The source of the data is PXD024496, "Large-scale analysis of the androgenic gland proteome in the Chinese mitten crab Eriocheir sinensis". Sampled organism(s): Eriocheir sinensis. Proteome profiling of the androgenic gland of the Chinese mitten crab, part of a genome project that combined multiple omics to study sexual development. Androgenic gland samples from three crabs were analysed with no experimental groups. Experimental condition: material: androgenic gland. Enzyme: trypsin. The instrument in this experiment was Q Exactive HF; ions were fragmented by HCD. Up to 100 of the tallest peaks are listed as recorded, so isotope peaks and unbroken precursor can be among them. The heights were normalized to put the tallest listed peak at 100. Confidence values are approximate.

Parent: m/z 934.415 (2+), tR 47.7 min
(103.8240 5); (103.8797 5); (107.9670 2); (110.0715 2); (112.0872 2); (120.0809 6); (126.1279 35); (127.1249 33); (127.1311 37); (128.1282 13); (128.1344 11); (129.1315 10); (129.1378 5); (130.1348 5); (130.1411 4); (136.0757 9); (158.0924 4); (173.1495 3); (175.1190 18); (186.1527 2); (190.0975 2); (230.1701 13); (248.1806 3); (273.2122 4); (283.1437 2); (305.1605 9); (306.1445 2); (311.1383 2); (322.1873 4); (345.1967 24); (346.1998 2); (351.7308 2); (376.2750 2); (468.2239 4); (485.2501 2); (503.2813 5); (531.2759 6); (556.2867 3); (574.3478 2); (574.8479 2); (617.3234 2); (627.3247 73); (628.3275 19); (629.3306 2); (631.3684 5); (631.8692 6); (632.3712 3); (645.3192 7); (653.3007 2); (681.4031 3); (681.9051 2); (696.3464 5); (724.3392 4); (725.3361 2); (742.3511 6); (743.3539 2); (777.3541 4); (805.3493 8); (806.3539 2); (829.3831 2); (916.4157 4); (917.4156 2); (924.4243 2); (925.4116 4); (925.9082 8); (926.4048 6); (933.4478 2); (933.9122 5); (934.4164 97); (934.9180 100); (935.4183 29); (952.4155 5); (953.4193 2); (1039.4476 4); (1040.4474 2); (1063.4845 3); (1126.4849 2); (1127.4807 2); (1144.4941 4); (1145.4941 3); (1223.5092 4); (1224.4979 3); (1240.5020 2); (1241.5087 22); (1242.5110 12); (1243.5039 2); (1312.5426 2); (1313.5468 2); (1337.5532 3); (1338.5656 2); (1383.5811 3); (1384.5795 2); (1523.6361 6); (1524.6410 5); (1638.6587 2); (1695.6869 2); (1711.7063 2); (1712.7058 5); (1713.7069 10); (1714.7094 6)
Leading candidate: (+229.16)-DWNC(+57.02)FSSN(+0.98)AAYFR
Match confidence: 99%
Formula: C81[13C]4H115N20[15N]O25S
Theoretical neutral mass: 1866.8198 Da
Matched intensity: 86%
Cleavages seen: 12 of 12
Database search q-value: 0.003
From protein: Cryptocyanin (A0A0A6ZD98)
Neutral mass: 1866.815 Da
Fragment ions: imm. R-NH3 (112.0872), imm. F (120.0809), reporter (126.1279), reporter (127.1249), reporter (127.1311), reporter (128.1282), reporter (128.1344), reporter (129.1315), reporter (129.1378), reporter (130.1348), reporter (130.1411), imm. Y (136.0757), y1-NH3+ (158.0924), y1+ (175.1190), tag ion (230.1701), int YF-CO (283.1437), y2-NH3+ (305.1605), int AAY (306.1445), int YF (311.1383), y2+ (322.1873), b1+ (345.1967), b1+ M+1 (346.1998), y3-NH3+ (468.2239), y3+ (485.2501), a2+ (503.2813), b2+ (531.2759), y4+ (556.2867), a3+ (617.3234), y5+ (627.3247), y5+ M+1 (628.3275), y5+ M+2 (629.3306), b3+ (645.3192), y6+ (742.3511), y6+ M+1 (743.3539), a4+ (777.3541), b4+ (805.3493), b4+ M+1 (806.3539), y7+ (829.3831), y8+ (916.4157), y8+ M+1 (917.4156), a5+ (924.4243), parent-H2O++ (925.4116), parent-NH3++ (925.9082), parent-NH3++ M+1 (926.4048), parent++ (934.4164), parent++ M+1 (934.9180), parent++ M+2 (935.4183), b5+ (952.4155), b5+ M+1 (953.4193), b6+ (1039.4476), b6+ M+1 (1040.4474), y9+ (1063.4845), b7+ (1126.4849), b7+ M+1 (1127.4807), y10+ (1223.5092), b8+ (1241.5087), b8+ M+1 (1242.5110), b8+ M+2 (1243.5039), b9+ (1312.5426), b9+ M+1 (1313.5468), y11+ (1337.5532), y11+ M+1 (1338.5656), b10+ (1383.5811), b10+ M+1 (1384.5795), y12+ (1523.6361), y12+ M+1 (1524.6410)